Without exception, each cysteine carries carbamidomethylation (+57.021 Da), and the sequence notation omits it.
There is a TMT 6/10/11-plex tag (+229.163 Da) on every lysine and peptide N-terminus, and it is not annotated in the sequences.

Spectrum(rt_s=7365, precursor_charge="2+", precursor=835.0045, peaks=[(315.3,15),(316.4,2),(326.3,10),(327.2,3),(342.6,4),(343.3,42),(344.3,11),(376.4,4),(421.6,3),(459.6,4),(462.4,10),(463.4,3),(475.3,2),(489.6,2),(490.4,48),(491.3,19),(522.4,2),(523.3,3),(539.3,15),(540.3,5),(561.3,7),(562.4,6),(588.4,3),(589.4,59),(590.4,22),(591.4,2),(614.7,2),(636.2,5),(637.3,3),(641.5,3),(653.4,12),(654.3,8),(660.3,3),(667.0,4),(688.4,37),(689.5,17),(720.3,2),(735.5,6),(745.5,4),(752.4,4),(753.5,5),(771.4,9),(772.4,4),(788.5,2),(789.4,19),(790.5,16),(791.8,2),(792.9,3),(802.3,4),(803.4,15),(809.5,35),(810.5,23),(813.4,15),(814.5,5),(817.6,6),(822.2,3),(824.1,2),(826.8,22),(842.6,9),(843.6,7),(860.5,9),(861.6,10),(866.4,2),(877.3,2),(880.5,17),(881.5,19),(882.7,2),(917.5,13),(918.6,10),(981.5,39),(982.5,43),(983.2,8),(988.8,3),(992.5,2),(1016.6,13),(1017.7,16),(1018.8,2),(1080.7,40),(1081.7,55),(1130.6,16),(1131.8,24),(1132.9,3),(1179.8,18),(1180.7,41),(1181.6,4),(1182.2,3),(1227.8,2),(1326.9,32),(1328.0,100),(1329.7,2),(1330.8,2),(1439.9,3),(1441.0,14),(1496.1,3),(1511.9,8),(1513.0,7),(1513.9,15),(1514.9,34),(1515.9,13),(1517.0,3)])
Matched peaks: 539.3 (y5), 653.4 (y6), 809.5 (y8), 880.5 (y9), 981.5 (y10), 1080.7 (y11), 1179.8 (y12), 490.4 (b2), 589.4 (b3), 688.4 (b4), 789.4 (b5), 860.5 (b6), 917.5 (b7), 1016.6 (b8), 1130.6 (b9), 1227.8 (b10), 326.3 (y3-NH3), 522.4 (y5-NH3), 735.5 (y7-NH3), 771.4 (b5-H2O), 842.6 (b6-H2O), 315.3 (a1), 462.4 (a2), 561.3 (a3), 343.3 (b1 or y3), 1326.9 (y13 or b11), 540.3 (y5 isotope), 689.5 (b4 isotope), 772.4 (b5-H2O isotope), 810.5 (y8 isotope)
First choice: LFVVTAGVNPVPAR (0.99)
Calculated mass: 1667.9926 Da
Mass error: +1.1 ppm
Bonds covered: 9 of 13
Source protein: 6-deoxyerythronolide-B synthase EryA1 (PAPYR_2110, A0ABQ8UUU9)
Position in protein: 3906-3919
Protein's organism: Paratrimastix pyriformis
Neutral mass: 1667.994 Da
Stretches of unproven order: L1-F2, V11-R14

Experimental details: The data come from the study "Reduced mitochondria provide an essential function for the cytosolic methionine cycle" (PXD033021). Biological source: Paratrimastix pyriformis. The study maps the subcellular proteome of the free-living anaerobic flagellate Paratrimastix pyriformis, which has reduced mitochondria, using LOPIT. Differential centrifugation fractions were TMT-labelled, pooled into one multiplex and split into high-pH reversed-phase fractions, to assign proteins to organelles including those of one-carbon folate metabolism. Sample conditions: material: cells; tmt channels: differential centrifugation subcellular fractions (LOPIT). The digesting enzyme was trypsin. Measured on Orbitrap Fusion (CID). Fragments were measured at unit resolution, so match them within 0.5 m/z.